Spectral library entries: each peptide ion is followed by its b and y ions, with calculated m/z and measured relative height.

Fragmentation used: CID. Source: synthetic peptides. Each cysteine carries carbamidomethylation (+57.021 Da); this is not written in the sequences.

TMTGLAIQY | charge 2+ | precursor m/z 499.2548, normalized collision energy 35
182.081 66 y1
233.095 5 b2
310.140 89 y2
334.143 12 b3
391.165 5 b4
423.224 52 y3
494.261 1 y4
504.249 37 b5
575.286 56 b6
607.345 2 y5
664.366 8 y6
688.370 55 b7
765.414 9 y7
816.428 100 b8

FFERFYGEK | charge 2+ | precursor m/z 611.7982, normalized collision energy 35
276.155 3 y2
295.144 9 b2
333.177 20 y3
400.208 5 y6^2
424.187 3 b3
445.713 1 b6^2
464.730 10 y7^2
474.224 1 b7^2
496.240 14 y4
538.264 32 y8^2
538.745 32 b8^2
580.288 17 b4
643.309 10 y5
727.356 14 b5
799.410 23 y6
890.420 40 b6
928.452 30 y7
947.441 30 b7
1075.521 8 y8
1076.484 100 b8

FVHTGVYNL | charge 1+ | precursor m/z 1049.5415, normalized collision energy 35
384.203 15 b3
409.208 2 y3
485.251 18 b4
508.277 1 y4
542.272 15 b5
565.298 1 y5
641.341 87 b6
666.346 17 y6
803.405 100 y7
804.404 74 b7
902.473 3 y8
918.447 85 b8

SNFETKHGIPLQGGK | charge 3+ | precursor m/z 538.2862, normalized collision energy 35
195.111 1 y4^2
202.082 13 b2
204.134 1 y2
251.653 1 y5^2
261.156 2 y3
300.179 23 y6^2
349.151 5 b3
354.172 1 b6^2
356.721 1 y7^2
385.232 1 y8^2
389.214 3 y4
422.701 2 b7^2
451.212 4 b8^2
453.761 5 y9^2
478.193 4 b4
502.298 5 y5
507.754 47 b9^2
517.809 2 y10^2
556.280 1 b10^2
568.333 1 y11^2
579.241 1 b5
599.351 100 y6
612.822 1 b11^2
632.854 15 y12^2
676.852 1 b12^2
706.388 95 y13^2
707.336 13 b6
712.435 3 y7
733.873 3 b14^2
763.410 3 y14^2
769.457 19 y8
844.395 1 b7
901.416 2 b8
906.516 4 y9
1014.500 7 b9
1034.611 1 y10
1111.553 1 b10
1135.658 1 y11
1224.637 1 b11
1264.701 1 y12

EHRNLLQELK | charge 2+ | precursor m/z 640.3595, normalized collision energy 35
260.197 2 y2
267.109 2 b2
372.237 3 y6^2
382.214 1 b6^2
389.239 2 y3
423.210 6 b3
429.258 1 y7^2
446.243 4 b7^2
507.309 5 y8^2
537.253 12 b4
567.307 15 b9^2
575.838 18 y9^2
630.382 100 y5
650.337 4 b5
743.466 16 y6
763.421 3 b6
857.509 2 y7
891.480 8 b7
1013.610 1 y8
1020.522 2 b8
1133.606 8 b9
1150.669 10 y9

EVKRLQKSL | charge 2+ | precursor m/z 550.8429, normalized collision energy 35
219.134 7 y2
229.118 1 b2
257.161 1 b4^2
313.703 1 b5^2
347.229 25 y3
357.213 1 b3
372.740 2 y6^2
377.732 16 b6^2
436.787 22 y7^2
441.780 88 b7^2
475.287 4 y4
485.296 100 b8^2
486.322 74 y8^2
513.314 6 b4
588.372 4 y5
626.398 10 b5
744.473 19 y6
754.457 32 b6
872.568 16 y7
882.552 17 b7

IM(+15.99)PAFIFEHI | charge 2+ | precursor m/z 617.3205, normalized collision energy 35
261.127 22 b2
269.161 1 y2
358.180 1 b3
398.203 1 y3
403.216 1 y6^2
429.217 4 b4
438.734 1 y7^2
487.261 7 y8^2
545.272 4 y4
551.773 22 b9^2
560.778 9 y9^2
576.285 3 b5
658.356 3 y5
689.369 3 b6
805.424 5 y6
836.438 1 b7
876.461 1 y7
965.480 1 b8
973.514 100 y8
1102.539 1 b9
1120.550 1 y9

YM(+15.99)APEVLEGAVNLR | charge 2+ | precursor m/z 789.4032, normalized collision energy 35
288.203 10 y2
311.106 20 b2
382.143 39 b3
402.246 24 y3
436.253 4 y8^2
479.196 4 b4
485.788 10 y9^2
501.314 33 y4
550.309 4 y10^2
572.352 14 y5
598.835 32 y11^2
608.238 30 b5
629.373 47 y6
634.354 58 y12^2
707.307 41 b6
758.416 100 y7
820.391 18 b7
871.500 42 y8
949.434 26 b8
970.568 18 y9
1006.455 9 b9
1077.492 32 b10
1099.611 6 y10
1176.561 10 b11
1196.663 86 y11
1267.700 40 y12
1290.604 6 b12
1403.688 8 b13
1414.736 2 y13

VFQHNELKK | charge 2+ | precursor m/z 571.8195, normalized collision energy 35
247.144 4 b2
259.171 6 y4^2
275.208 15 y2
316.192 1 y5^2
375.203 3 b3
378.177 1 b6^2
388.292 4 y3
434.719 1 b7^2
448.751 7 y7^2
498.767 3 b8^2
512.262 4 b4
517.334 8 y4
522.285 20 y8^2
626.305 2 b5
631.377 9 y5
755.347 8 b6
768.436 19 y6
868.431 100 b7
896.495 9 y7
996.526 13 b8
1043.563 1 y8

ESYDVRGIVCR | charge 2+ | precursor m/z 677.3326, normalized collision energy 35
217.082 1 b2
335.150 2 y2
380.145 1 b3
380.716 2 y6^2
404.185 1 b7^2
430.250 100 y7^2
434.218 3 y3
487.764 2 y8^2
495.172 1 b4
510.261 1 b9^2
547.302 2 y4
569.295 2 y9^2
590.277 1 b10^2
594.241 1 b5
604.324 15 y5
612.811 27 y10^2
750.342 2 b6
760.425 1 y6
807.363 1 b7
859.493 1 y7
920.447 2 b8
974.520 1 y8
1019.516 3 b9
1137.583 1 y9
1179.546 3 b10
1224.615 1 y10

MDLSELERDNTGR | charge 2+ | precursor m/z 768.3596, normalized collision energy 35
232.140 1 y2
247.075 2 b2
333.188 1 y3
359.683 4 y6^2
360.159 1 b3
424.204 1 y7^2
447.191 15 b4
447.231 15 y4
480.746 6 y8^2
545.248 3 b9^2
545.268 3 y9^2
562.258 5 y5
588.784 4 y10^2
602.269 3 b10^2
645.326 100 y11^2
681.304 1 b12^2
689.317 1 b6
702.839 3 y12^2
718.359 11 y6
818.360 3 b7
847.402 2 y7
960.486 2 y8
974.461 3 b8
1089.488 15 b9
1089.528 15 y9
1176.560 1 y10
1203.531 1 b10
1289.644 3 y11
1304.579 1 b11
1361.600 3 b12

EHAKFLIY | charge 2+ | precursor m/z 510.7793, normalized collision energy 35
182.081 73 y1
267.109 23 b2
295.165 43 y2
338.146 14 b3
342.210 3 y5^2
363.700 4 b6^2
408.249 2 y3
420.242 100 b7^2
446.258 27 y7^2
466.241 3 b4
555.318 8 y4
613.309 3 b5
683.413 24 y5
726.393 23 b6
754.450 59 y6
839.477 88 b7
891.509 1 y7